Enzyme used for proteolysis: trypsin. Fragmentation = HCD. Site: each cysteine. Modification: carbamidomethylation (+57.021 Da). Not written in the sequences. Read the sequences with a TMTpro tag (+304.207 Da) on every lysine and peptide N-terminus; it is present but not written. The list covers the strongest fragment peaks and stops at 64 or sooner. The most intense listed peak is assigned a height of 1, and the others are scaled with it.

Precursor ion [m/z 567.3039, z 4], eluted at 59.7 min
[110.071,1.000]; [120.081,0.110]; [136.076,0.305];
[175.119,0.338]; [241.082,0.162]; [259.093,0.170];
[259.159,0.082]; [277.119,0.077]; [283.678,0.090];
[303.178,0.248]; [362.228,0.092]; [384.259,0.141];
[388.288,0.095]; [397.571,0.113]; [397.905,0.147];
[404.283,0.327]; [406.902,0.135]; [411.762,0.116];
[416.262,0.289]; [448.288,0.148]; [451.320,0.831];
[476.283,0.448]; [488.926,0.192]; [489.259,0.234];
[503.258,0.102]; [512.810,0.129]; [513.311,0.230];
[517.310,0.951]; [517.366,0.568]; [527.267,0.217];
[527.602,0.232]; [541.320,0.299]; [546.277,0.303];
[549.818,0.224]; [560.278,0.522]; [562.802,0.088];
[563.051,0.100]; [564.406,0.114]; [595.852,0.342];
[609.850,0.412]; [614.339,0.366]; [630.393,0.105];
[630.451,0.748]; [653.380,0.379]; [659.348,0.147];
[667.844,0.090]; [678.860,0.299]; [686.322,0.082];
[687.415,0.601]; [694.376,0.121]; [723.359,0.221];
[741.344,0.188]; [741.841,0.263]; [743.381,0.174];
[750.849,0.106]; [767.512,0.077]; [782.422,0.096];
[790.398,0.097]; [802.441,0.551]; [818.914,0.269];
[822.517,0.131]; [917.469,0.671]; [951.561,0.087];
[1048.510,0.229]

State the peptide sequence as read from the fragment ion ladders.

The neutral mass of the precursor (m/z 567.3039, 4+) is 2265.186 Da.

y series | from C-terminus | start H2O + H+ (19.018):
y1 175.119: +156.101 = R
y2 303.178: +128.059 = Q
y3 416.262: +113.084 = L/I
y4 517.310: +101.048 = T
y5 630.393: +113.083 = L/I
y6 687.415: +57.022 = G
y7 802.441: +115.026 = D
y8 917.469: +115.028 = D
y9 1048.510: +131.041 = M
Last y -> MH+ (whole peptide): 1217.68 = residues left unassigned

b series read N-terminus first; origin at a proton (1.007):
b1 404.283: +403.276 = V with the terminal +304.21
b2 517.366: +113.083 = L/I
b3 630.451: +113.085 = L/I
b4 767.512: +137.061 = H

b 767.512 plus y 1048.510 differs from the neutral mass plus two protons by 451.18 = residues left unassigned

Partial sequence: VLLH{451.18}MDDGLTLQR. Read L as L or I.

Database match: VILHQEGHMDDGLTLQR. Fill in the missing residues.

451.18 = QEGH (calculated 451.182)
Peptide mass: 2265.186 Da (calculated).

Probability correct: 0.99
Identified fragments:
m/z 175.119: y1
m/z 303.178: y2
m/z 416.262: y3
m/z 517.310: y4
m/z 259.159: y4++
m/z 630.393: y5
m/z 687.415: y6
m/z 802.441: y7
m/z 917.469: y8
m/z 1048.510: y9
m/z 686.322: y12++
m/z 404.283: b1
m/z 517.366: b2
m/z 630.451: b3
m/z 767.512: b4
m/z 384.259: b4++
m/z 448.288: b5++
m/z 512.810: b6++
m/z 541.320: b7++
m/z 609.850: b8++
m/z 406.902: b8+++
m/z 488.926: b10+++
m/z 790.398: b11++
m/z 527.267: b11+++
m/z 818.914: b12++
m/z 546.277: b12+++
m/z 741.344: y13-H2O++
m/z 741.841: y13-NH3++
m/z 562.802: prec-H2O++++
m/z 563.051: prec-NH3++++
m/z 110.071: imm H
m/z 489.259: b10+++ isotope
m/z 527.602: b11+++ isotope